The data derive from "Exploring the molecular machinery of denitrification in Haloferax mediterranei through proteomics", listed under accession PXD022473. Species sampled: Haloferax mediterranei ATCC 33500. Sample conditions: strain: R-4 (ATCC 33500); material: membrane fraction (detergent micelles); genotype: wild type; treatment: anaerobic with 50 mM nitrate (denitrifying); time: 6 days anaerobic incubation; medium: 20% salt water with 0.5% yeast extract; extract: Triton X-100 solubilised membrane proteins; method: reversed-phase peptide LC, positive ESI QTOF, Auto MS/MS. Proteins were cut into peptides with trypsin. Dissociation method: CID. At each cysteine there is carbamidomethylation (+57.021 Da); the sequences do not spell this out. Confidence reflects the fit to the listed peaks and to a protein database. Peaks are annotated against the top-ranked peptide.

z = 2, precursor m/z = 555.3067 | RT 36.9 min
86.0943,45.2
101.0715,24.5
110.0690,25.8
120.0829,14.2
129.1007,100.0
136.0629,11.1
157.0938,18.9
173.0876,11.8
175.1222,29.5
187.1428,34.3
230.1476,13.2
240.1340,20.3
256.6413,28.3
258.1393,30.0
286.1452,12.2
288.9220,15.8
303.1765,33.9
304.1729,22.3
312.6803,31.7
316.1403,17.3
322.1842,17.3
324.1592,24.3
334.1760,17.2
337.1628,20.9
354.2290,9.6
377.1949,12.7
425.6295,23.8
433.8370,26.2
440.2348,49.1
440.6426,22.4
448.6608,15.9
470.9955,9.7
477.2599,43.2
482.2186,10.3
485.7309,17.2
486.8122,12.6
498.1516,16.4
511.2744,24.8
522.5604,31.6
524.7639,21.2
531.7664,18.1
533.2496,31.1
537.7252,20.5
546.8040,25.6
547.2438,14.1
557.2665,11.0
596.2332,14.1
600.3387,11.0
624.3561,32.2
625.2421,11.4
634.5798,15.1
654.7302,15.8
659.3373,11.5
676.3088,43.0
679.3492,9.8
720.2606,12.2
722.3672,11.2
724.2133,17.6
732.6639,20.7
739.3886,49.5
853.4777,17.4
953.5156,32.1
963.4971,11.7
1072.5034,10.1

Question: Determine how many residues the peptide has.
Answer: Peptide length = 10 residues.

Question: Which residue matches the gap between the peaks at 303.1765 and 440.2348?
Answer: The match is histidine (H): gap 137.0583, residue mass 137.0589.

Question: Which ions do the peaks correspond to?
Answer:
ion	m/z
y2	303.1765
y3	440.2348
y4	511.2744
y5	624.3561
y5^2	312.6803
y6	739.3886
y8	953.5156
y8^2	477.2599
y5-NH3^2	304.1729
b3-H2O	240.1340
a2	129.1007
a3	230.1476
internal IAH	322.1842
internal AHQ	337.1628
imm. L/I	86.0943
imm. Q	101.0715
imm. H	110.0690

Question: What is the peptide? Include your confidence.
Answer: GVTIDIAHQR
Probability: 0.99
Other candidates: n/a

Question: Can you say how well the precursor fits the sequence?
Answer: Theoretical m/z = 555.3067, thus error = -0.1 ppm.

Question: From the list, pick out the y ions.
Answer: y2, y3, y4, y5, y6 and y8.

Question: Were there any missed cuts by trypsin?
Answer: No.